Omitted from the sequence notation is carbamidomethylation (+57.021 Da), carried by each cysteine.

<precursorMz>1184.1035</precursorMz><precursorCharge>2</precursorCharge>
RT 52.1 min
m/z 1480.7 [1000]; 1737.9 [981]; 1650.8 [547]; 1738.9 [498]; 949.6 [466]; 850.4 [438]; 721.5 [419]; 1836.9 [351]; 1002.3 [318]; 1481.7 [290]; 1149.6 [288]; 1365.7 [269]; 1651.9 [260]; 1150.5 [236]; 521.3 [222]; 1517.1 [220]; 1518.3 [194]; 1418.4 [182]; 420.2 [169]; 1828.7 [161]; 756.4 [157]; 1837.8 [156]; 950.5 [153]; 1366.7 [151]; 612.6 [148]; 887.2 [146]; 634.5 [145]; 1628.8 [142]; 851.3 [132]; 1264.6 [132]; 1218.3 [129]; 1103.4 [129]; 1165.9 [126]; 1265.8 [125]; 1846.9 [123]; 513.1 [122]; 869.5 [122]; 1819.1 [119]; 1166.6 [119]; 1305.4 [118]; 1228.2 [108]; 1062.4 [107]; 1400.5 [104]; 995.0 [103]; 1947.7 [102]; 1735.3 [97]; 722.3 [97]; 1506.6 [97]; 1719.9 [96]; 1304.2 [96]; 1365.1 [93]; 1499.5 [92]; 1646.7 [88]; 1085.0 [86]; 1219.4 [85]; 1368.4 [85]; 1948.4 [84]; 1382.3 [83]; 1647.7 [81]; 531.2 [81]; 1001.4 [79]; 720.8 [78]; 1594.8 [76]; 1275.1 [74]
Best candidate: TGMAGLVSGLDTDSLVESLTSASR (90%)
Mods: none
Explained intensity: 69%
Backbone bonds with an ion: 12 of 23
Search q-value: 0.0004
Observed mass: 2366.192 Da
Fragment matches:
ion	m/z
y4+	420.2
y5+	521.3
b6+	531.2
y7+	721.5
y7+ isotope	722.3
b9-H2O+	756.4
y8+	850.4
y8+ isotope	851.3
b10-H2O+ or y17++	869.5
y9+	949.6
y9+ isotope	950.5
y20-H2O++	995.0
b11+	1002.3
b12+	1103.4
y11+	1149.6
y11+ isotope	1150.5
y12+	1264.6
y13+	1365.7
y13+ isotope	1366.7
y14+	1480.7
y14+ isotope	1481.7
b17-H2O+	1628.8
b17+	1646.7
b17+ isotope	1647.7
y16+	1650.8
y16+ isotope	1651.9
y17+	1737.9
y17+ isotope	1738.9
y18+	1836.9
y18+ isotope	1837.8
b19+	1846.9

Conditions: Species listed for the study: Acetobacterium wieringae and Anaerotignum neopropionicum DSM 3847. The peptides result from digestion with trypsin. Acquisition details: instrument LTQ Orbitrap, fragmentation CID. Fragment m/z values are accurate only to about 0.5.